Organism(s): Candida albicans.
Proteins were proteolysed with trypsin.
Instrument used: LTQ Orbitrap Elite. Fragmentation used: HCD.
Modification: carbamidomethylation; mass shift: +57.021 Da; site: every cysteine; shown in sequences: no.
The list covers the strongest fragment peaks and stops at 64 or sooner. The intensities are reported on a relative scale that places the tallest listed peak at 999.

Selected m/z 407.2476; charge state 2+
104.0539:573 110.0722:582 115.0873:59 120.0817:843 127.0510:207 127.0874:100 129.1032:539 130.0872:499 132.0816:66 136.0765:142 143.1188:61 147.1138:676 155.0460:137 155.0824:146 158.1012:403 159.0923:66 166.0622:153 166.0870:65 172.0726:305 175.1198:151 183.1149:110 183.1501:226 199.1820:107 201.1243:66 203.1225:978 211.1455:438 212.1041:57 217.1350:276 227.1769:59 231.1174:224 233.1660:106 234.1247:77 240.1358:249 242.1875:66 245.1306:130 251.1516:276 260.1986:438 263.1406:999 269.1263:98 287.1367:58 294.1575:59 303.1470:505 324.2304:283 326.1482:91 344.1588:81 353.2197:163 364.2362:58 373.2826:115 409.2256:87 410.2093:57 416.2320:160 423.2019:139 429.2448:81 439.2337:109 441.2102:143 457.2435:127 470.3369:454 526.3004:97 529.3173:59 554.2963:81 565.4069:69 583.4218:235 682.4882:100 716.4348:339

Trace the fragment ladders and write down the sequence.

A precursor at m/z 407.2476 with charge 2+ means a neutral mass of 812.481 Da.

In the y series, reading runs from the C-terminus and begins at water plus a proton (19.018):
y1 147.1138: +128.0960 = K
y2 260.1986: +113.0848 = L/I
y3 373.2826: +113.0840 = L/I
y? 716.4348: +343.1522 = a gap, left open
Subtracting the last y ion from MH+: 97.05 = P

Here is the b series, read from the N-terminus and starting from a proton (1.007):
b2 155.0824: +154.0751 = a gap (could be G + P, in either order)
b3 212.1041: +57.0217 = G
b4 269.1263: +57.0222 = G
b6 441.2102: +172.0839 = a gap (could be A + T, in either order)
b7 554.2963: +113.0861 = L/I
MH+ minus water minus the last b ion: 241.18 = a gap (could be K + L/I, in either order)

Joining the ladders at b 155.0824 and y 716.4348: 57.02 = G

Reading, N- to C-terminus: PGGG<gap 172.0839>LLK (unresolved stretches are given as masses). Mass does not tell L from I, so L stands for either.

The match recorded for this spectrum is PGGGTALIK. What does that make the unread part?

172.0839: TA, 172.085 by calculation
The peptide's calculated mass is 812.476 Da.

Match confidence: 0.99
Assignments: y1 (147.1138); y1-H2O (129.1032); y1-NH3 (130.0872); y2 (260.1986); y8 (716.4348); b2 (155.0824); b6 (441.2102); b6-H2O (423.2019); y3 (373.2826); a2 (127.0874); b4 (269.1263); a7 (526.3004); b7 (554.2963); y2-H2O (242.1875); b3 (212.1041)